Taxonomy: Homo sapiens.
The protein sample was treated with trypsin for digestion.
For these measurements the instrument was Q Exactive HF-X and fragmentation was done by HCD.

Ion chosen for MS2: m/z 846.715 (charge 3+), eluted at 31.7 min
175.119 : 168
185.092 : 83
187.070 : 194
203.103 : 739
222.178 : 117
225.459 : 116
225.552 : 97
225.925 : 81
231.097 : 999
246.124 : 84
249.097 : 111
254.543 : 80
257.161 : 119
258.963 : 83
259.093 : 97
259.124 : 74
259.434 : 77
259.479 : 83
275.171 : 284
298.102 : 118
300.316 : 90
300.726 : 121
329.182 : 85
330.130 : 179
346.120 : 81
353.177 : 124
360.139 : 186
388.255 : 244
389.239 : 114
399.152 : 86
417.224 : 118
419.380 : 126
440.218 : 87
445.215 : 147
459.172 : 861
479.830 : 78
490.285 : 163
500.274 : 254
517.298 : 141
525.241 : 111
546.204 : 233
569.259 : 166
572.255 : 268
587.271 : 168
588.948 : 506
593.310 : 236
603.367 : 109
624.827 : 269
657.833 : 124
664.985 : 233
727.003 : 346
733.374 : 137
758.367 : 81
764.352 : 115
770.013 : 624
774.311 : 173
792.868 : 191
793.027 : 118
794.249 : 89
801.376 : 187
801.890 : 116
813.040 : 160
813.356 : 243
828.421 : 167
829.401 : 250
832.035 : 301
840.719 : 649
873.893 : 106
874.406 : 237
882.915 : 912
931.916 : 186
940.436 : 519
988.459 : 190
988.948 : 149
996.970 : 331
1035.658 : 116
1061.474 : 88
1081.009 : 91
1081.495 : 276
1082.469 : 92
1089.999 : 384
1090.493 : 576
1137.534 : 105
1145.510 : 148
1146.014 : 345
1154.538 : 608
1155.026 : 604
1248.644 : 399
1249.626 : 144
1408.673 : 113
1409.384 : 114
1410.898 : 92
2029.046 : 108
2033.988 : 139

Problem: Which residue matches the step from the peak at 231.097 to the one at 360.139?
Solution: A difference of 129.042 is observed; it matches glutamate (E), residue mass 129.043.

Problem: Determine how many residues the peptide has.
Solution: 22 residues long.

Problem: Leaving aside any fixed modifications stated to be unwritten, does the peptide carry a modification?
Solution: No, there is none to report.

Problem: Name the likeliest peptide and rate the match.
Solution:
  TEEGEIDYSAEEGENRREATPR (confidence 99%)

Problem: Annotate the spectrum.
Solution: [(175.119, "y1"), (187.070, "int(EG)"), (203.103, "a2"), (231.097, "b2"), (259.093, "int(EE)"), (330.130, "int(AEE)"), (360.139, "b3"), (399.152, "b4-H2O"), (500.274, "y8++"), (546.204, "b5"), (593.310, "y10++"), (657.833, "y11++"), (727.003, "y19+++"), (770.013, "y20+++"), (774.311, "b7"), (792.868, "y14-NH3++"), (801.376, "y14++"), (840.719, "prec-H2O+++"), (874.406, "y15-NH3++"), (882.915, "y15++"), (931.916, "y16-NH3++"), (940.436, "y16++"), (988.459, "y17-NH3++"), (996.970, "y17++"), (1061.474, "y18++"), (1081.009, "y19-H2O++"), (1081.495, "y19-NH3++"), (1089.999, "y19++"), (1090.493, "y19++ 13C"), (1145.510, "y20-H2O++"), (1146.014, "y20-NH3++"), (1154.538, "y20++")]